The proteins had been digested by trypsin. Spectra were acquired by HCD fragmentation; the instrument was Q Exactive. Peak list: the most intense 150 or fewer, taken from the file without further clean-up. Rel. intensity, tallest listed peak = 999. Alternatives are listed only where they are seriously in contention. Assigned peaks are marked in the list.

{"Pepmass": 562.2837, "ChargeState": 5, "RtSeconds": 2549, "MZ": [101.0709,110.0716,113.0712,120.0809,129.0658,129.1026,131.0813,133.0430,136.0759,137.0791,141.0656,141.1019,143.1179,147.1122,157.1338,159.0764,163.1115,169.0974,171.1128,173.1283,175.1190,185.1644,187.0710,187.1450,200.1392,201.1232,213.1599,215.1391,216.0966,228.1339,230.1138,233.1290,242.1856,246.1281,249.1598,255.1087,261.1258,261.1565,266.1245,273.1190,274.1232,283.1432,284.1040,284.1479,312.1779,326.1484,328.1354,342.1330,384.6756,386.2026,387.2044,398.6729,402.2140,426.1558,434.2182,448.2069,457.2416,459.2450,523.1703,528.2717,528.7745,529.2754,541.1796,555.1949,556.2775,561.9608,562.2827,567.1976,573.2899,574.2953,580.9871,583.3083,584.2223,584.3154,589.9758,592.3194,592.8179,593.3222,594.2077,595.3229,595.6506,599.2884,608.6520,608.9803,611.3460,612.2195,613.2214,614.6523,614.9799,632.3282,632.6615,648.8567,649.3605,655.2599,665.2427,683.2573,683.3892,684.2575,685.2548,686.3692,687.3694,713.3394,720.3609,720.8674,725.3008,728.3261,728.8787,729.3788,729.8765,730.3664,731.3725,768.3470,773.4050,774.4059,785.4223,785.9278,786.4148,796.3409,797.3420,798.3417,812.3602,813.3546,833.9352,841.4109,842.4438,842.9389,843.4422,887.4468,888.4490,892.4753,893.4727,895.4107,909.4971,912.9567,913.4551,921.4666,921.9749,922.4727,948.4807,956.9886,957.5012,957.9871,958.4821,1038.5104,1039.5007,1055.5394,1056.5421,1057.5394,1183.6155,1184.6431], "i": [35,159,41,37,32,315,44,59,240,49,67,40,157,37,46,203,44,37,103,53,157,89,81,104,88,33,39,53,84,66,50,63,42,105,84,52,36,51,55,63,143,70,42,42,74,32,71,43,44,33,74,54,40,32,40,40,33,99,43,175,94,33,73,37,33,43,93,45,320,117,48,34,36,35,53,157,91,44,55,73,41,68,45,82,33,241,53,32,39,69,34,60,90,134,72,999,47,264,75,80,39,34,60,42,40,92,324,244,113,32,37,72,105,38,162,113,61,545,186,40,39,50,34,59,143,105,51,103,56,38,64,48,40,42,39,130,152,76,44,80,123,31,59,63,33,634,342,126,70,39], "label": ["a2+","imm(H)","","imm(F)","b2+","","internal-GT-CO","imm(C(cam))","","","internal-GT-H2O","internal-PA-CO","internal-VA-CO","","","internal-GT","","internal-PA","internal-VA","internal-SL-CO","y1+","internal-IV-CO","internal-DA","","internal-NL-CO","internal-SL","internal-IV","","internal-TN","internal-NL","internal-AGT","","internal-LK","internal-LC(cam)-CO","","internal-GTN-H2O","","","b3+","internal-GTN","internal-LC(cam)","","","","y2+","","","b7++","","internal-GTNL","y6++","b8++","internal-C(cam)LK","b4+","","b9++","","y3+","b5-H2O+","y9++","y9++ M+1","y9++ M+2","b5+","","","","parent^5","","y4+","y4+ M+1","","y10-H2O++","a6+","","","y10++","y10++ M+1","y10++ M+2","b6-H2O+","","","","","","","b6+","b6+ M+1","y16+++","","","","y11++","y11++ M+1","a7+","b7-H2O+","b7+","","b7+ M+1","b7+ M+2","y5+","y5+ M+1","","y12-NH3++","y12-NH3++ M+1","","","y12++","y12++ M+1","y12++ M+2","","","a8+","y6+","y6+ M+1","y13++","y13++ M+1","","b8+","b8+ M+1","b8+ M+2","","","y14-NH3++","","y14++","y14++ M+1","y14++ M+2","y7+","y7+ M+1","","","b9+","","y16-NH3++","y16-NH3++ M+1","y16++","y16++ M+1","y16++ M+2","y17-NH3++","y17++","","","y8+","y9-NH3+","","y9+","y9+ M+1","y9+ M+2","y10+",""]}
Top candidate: AGHC(cam)DAAIVAGTNLC(cam)LKPANSLNFHR
Confidence in the match: 0.99
Error: +2.3 ppm
Explained intensity: 77%
Backbone bonds with an ion: 23 of 25
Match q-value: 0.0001
Neutral mass: 2806.382 Da
Order taken from the database: A1-G2, G11-T12